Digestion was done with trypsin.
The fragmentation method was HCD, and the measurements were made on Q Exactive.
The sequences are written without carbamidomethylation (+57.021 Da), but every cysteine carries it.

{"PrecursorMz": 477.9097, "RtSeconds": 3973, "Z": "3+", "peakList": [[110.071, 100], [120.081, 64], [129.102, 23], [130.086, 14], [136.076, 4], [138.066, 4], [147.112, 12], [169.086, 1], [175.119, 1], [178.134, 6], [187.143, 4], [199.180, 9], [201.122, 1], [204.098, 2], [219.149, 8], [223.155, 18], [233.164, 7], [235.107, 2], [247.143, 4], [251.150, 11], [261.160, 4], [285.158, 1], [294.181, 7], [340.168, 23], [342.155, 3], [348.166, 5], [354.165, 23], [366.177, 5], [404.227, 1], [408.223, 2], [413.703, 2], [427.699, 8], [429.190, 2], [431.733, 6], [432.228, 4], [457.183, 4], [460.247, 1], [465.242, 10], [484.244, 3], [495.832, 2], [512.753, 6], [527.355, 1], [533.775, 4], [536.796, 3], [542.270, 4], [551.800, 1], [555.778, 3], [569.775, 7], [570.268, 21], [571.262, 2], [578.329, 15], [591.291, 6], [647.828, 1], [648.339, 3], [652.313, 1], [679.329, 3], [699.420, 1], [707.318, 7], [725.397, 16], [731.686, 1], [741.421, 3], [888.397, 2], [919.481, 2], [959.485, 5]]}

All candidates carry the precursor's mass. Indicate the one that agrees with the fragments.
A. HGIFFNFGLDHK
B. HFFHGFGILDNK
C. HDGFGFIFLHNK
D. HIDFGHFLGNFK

Best fit: D
Ion matches (b and y): 3 for A, 4 for B, 4 for C and 21 for D.

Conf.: confident, 99%
Peaks accounted for: 110.07 (imm(H)); 120.08 (imm(F)); 129.10 (y1-H2O); 130.09 (y1-NH3); 147.11 (y1); 223.16 (a2); 233.16 (internal FL-CO); 251.15 (b2); 261.16 (internal FL); 285.16 (internal LGN); 294.18 (y2); 342.16 (internal FGH); 348.17 (b3-H2O); 354.17 (b6²⁺); 366.18 (b3); 408.22 (y3); 427.70 (b7²⁺); 431.73 (y7²⁺); 457.18 (internal DFGH); 460.25 (y8²⁺); 465.24 (y4); 484.24 (b8²⁺); 512.75 (b9²⁺); 533.78 (y9²⁺); 542.27 (a5); 569.78 (b10²⁺); 570.27 (b5); 578.33 (y5); 591.29 (y10²⁺); 647.83 (y11²⁺); 679.33 (a6); 707.32 (b6); 725.40 (y6); 919.48 (y8)